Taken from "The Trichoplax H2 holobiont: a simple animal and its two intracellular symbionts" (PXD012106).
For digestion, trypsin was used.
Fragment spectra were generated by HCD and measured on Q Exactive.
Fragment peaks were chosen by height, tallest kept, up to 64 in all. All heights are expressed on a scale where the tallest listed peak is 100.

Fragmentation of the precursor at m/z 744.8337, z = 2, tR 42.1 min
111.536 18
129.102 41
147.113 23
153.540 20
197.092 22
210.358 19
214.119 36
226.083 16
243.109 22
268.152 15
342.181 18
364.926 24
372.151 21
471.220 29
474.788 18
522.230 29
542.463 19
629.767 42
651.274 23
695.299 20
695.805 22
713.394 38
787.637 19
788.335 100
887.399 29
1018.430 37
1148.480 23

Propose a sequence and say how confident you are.
VNQEMVHEC(+57.02)NTK
Probability: 99%
Not ruled out: none

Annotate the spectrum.
788.335  y6
629.767  y10-NH3 2+
129.102  y1-H2O
1018.430  y8
214.119  b2
471.220  b4
522.230  y4
887.399  y7
651.274  y5
147.113  y1
197.092  b2-NH3
243.109  int. NQ
695.805  y11 2+ isotope
372.151  int. NQE
695.299  y11 2+
342.181  b3